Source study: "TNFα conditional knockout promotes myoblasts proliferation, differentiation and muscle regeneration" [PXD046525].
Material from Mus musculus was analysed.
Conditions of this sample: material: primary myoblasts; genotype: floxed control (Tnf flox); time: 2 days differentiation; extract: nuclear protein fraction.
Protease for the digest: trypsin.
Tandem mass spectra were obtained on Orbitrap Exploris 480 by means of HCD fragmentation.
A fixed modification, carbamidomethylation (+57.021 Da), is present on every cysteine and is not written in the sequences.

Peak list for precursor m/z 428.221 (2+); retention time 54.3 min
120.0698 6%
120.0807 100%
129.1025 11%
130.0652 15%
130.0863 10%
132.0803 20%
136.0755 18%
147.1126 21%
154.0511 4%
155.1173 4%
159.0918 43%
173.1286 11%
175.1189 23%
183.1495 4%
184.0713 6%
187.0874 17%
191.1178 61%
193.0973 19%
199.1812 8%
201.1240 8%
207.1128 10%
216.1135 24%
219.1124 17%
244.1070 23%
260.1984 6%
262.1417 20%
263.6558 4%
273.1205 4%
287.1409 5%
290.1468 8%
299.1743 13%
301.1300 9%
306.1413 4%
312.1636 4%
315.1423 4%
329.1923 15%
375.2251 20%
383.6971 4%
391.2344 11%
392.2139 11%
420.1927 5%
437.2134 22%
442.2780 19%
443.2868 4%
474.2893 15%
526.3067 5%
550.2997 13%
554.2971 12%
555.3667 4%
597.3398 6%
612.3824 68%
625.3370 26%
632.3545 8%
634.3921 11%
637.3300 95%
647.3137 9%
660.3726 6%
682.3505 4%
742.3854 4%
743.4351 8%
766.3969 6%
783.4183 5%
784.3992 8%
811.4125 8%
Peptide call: AFSLFDR
Assignment confidence: 99%
Modifications: none
Elemental formula: C40H58N10O11
Calculated monoisotopic mass: 854.4287 Da
Bond coverage: 6 of 6
Protein: Myosin light chain 4 (Myl4, P09541)
Residues: 55-61
Observed mass: 854.427 Da
Residues the ladder does not order: none
Fragment assignments:
imm(F): 120.0807
y(1): 175.1189
a(2): 191.1178
b(2): 219.1124
y(2)-NH3: 273.1205
y(2): 290.1468
b(3): 306.1413
y(6)-H2O++: 383.6971
y(3): 437.2134
y(4): 550.2997
y(5): 637.3300
y(6): 784.3992